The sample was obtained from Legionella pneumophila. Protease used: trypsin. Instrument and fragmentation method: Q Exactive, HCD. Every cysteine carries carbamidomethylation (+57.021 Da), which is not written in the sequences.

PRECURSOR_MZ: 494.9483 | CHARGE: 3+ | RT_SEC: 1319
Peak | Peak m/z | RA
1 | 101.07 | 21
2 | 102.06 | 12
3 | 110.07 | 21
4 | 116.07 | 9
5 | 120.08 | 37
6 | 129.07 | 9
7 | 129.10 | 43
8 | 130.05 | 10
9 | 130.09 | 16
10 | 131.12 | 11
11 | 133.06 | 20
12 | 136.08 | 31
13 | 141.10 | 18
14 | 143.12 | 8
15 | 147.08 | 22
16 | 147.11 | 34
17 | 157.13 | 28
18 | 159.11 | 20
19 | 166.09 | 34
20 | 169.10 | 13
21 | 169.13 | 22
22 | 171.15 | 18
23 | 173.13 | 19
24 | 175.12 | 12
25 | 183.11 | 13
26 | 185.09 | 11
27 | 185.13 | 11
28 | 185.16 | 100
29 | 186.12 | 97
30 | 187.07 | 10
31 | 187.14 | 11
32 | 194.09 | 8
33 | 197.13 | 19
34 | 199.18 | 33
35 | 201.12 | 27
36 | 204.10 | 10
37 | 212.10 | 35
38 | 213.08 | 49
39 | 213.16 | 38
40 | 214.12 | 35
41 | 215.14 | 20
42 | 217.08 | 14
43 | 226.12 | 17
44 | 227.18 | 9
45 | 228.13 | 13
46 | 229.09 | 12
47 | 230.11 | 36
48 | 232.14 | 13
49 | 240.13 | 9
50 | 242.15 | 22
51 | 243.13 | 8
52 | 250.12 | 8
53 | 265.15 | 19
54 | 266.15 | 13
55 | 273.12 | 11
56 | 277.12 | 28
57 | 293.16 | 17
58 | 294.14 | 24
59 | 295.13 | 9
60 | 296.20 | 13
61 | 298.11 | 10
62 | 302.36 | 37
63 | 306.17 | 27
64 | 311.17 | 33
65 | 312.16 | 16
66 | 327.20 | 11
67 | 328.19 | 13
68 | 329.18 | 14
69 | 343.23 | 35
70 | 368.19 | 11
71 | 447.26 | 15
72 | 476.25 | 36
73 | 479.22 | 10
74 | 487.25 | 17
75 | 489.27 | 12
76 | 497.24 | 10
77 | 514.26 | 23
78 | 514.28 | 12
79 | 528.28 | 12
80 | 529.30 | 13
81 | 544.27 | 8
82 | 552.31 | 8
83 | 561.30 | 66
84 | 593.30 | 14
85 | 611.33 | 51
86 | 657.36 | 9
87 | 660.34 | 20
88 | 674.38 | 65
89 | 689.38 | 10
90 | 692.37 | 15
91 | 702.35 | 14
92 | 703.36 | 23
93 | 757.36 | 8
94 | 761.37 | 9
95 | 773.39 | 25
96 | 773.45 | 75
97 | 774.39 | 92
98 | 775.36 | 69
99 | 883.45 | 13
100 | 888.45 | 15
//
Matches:
1) LQNGTPVVINNSVK, 99%
Theoretical neutral mass: 1481.8202 Da
Precursor error: +1.9 ppm
Share of listed intensity explained: 20%
Observed mass: 1481.823 Da
Annotated peaks: 773.45 y7+; 561.30 y5+; 674.38 y6+; 129.10 y1-H2O+; 147.11 y1+; 514.26 b5+; 242.15 b2+; 101.07 imm. Q; 130.09 y1-NH3+; 692.37 b7-H2O+; 447.26 y4+; 329.18 y6-NH3++; 593.30 b6-H2O+; 489.27 precursor-NH3+++; 497.24 b5-NH3+; 657.36 y6-NH3+; 544.27 y5-NH3+